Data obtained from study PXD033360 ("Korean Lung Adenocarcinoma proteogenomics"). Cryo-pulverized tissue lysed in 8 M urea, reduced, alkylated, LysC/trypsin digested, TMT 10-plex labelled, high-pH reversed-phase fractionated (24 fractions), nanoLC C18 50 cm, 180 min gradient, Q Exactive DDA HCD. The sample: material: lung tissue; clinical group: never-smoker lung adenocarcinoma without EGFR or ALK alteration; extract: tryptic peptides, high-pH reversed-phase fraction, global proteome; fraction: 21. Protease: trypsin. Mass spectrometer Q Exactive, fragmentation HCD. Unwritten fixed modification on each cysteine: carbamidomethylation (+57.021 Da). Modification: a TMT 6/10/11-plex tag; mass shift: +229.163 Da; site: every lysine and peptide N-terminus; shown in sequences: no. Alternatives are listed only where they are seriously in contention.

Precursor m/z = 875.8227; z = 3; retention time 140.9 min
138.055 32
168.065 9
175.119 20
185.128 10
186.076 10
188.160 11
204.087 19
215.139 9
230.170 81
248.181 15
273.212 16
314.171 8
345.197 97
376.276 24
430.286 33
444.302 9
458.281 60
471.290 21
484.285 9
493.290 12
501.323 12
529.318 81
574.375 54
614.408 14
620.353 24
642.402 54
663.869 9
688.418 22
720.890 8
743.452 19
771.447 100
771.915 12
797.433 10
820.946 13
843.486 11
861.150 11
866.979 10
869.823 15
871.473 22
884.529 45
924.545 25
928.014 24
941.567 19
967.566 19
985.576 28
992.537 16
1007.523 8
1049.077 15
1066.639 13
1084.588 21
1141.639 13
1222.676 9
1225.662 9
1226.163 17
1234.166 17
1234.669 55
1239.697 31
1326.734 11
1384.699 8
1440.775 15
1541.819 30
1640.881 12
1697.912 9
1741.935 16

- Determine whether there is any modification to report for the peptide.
  None.

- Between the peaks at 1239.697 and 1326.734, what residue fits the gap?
  Gap: 87.037 | Match: serine (S) | Residue mass: 87.032

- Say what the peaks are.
  771.447	b5
345.197	b1
529.318	b3
230.170	intact tag
458.281	b2
574.375	y3
642.402	b4
884.529	b6
430.286	a2
1239.697	y9
1541.819	y12
985.576	b7
924.545	y6-NH3
620.353	y9++
376.276	y1
928.014	y15++
688.418	y4
871.473	y14++
471.290	y6++
1084.588	y18++
941.567	y6
743.452	a5
967.566	b7-H2O
992.537	y16++
1741.935	y14
1049.077	y17++
869.823	parent-H2O+++
1440.775	y11
614.408	a4
820.946	y13++
1066.639	b8-H2O
1640.881	y13
501.323	a3
1326.734	y10
185.128	internal-IA
1222.676	y9-NH3
663.869	y10++
215.139	internal-IT
314.171	internal-ALE
720.890	y11++

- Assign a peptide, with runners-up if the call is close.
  {"DIALEITVTNSPSNPRNPTK": "near certain, 99%"}

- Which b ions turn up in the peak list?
  b1, b2, b3, b4, b5, b6 and b7.

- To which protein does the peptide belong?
  Integrin alpha-6 (ITGA6, P23229), residues 710 to 729.

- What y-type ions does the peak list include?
  y1, y3, y4, y6, y9, y10, y11, y12, y13, y14, y15, y16, y17 and y18.

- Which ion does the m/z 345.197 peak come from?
  mz=345.197; ion=b1; description=the first residue (D), charge 1+